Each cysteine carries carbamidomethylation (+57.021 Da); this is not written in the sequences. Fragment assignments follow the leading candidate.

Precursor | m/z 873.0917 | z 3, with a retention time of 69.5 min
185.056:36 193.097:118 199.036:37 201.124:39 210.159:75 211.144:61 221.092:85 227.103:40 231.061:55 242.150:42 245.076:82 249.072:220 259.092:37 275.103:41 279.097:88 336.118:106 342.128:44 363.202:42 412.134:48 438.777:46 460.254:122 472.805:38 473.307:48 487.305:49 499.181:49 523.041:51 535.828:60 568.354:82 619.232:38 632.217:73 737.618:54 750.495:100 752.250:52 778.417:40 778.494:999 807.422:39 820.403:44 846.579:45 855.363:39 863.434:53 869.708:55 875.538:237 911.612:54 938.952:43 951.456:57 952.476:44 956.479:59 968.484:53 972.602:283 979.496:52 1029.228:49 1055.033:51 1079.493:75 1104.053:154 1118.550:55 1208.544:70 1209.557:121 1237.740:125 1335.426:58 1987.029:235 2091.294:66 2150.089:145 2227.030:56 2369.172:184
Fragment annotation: 231.061 (y2-H2O) | 249.072 (y2) | 336.118 (internal-GYD) | 363.202 (internal-PPPA) | 412.134 (y3) | 460.254 (internal-PPPPA) | 499.181 (internal-YGYD) | 568.354 (b5) | 632.217 (y5) | 750.495 (a7) | 778.494 (b7) | 875.538 (b8) | 972.602 (b9) | 1237.740 (b12) | 2369.172 (b21)
Candidates, best first:
  GIQRIPLPPPPAPETYEEYGYDD, 90%
PTMs: none
Formula: C120H173N27O39
Monoisotopic mass: 2616.2384 Da
Precursor mass error: +5.7 ppm
Cleavages seen: 8 of 22
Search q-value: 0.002
Source protein: KH domain-containing, RNA-binding, signal transduction-associated protein 1 (KHDRBS1, Q07666)
Location: 351-373
Organism: Homo sapiens
Neutral mass: 2616.253 Da
Order not shown by the fragments: G1-I5, P6-L7, P10-A12, P13-E18, Y19-G20

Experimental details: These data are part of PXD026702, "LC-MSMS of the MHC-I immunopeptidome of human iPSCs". The biological material was derived from Homo sapiens. These peptides were analyzed without prior protease digestion. Mass spectrometer: Q Exactive HF.